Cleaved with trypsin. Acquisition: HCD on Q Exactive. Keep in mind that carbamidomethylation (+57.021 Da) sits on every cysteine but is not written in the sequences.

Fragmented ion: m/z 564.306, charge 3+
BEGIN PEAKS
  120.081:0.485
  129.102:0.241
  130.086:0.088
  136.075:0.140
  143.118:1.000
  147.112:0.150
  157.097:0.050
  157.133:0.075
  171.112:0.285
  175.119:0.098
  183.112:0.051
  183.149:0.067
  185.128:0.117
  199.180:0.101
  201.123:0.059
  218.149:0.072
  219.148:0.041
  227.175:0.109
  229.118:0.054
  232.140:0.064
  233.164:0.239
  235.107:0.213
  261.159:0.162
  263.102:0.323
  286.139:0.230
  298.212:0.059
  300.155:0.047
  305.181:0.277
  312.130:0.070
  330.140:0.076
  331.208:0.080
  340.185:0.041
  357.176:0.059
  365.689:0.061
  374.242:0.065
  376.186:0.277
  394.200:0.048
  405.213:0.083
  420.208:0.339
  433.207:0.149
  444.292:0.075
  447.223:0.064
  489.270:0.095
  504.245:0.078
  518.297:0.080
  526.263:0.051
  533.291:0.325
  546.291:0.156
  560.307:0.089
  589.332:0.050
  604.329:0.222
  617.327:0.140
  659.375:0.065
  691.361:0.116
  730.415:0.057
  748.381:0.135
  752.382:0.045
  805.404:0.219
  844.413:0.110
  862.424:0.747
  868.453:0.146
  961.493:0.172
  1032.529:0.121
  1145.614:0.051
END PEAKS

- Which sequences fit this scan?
  GIDFILAVGGGSAIDSAK
Probability correct: 99%

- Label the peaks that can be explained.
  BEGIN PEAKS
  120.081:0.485 [immonium F]
  129.102:0.241 [y1-H2O]
  130.086:0.088 [y1-NH3]
  136.075:0.140 [unknown]
  143.118:1.000 [a2]
  147.112:0.150 [y1]
  157.097:0.050 [VG internal]
  157.133:0.075 [LA-CO internal]
  171.112:0.285 [b2]
  175.119:0.098 [unknown]
  183.112:0.051 [unknown]
  183.149:0.067 [unknown]
  185.128:0.117 [LA internal]
  199.180:0.101 [IL-CO internal]
  201.123:0.059 [y2-NH3]
  218.149:0.072 [y2]
  219.148:0.041 [unknown]
  227.175:0.109 [IL internal]
  229.118:0.054 [ID internal]
  232.140:0.064 [unknown]
  233.164:0.239 [FI-CO internal]
  235.107:0.213 [DF-CO internal]
  261.159:0.162 [FI internal]
  263.102:0.323 [DF internal]
  286.139:0.230 [b3]
  298.212:0.059 [ILA internal]
  300.155:0.047 [AID internal]
  305.181:0.277 [y3]
  312.130:0.070 [unknown]
  330.140:0.076 [unknown]
  331.208:0.080 [unknown]
  340.185:0.041 [unknown]
  357.176:0.059 [unknown]
  365.689:0.061 [y8-H2O^2+]
  374.242:0.065 [FIL internal]
  376.186:0.277 [IDF internal]
  394.200:0.048 [y9-H2O^2+]
  405.213:0.083 [a4]
  420.208:0.339 [y4]
  433.207:0.149 [b4]
  444.292:0.075 [unknown]
  447.223:0.064 [unknown]
  489.270:0.095 [IDFI internal]
  504.245:0.078 [unknown]
  518.297:0.080 [a5]
  526.263:0.051 [unknown]
  533.291:0.325 [y5]
  546.291:0.156 [b5]
  560.307:0.089 [unknown]
  589.332:0.050 [unknown]
  604.329:0.222 [y6]
  617.327:0.140 [unknown]
  659.375:0.065 [b6]
  691.361:0.116 [y7]
  730.415:0.057 [b7]
  748.381:0.135 [y8]
  752.382:0.045 [y16-NH3^2+]
  805.404:0.219 [y9]
  844.413:0.110 [y10-H2O]
  862.424:0.747 [y10]
  868.453:0.146 [unknown]
  961.493:0.172 [y11]
  1032.529:0.121 [y12]
  1145.614:0.051 [y13]
END PEAKS

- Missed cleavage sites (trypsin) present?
  Missed cleavages: none.

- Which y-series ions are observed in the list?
  y1, y2, y3, y4, y5, y6, y7, y8, y9, y10, y11, y12 and y13.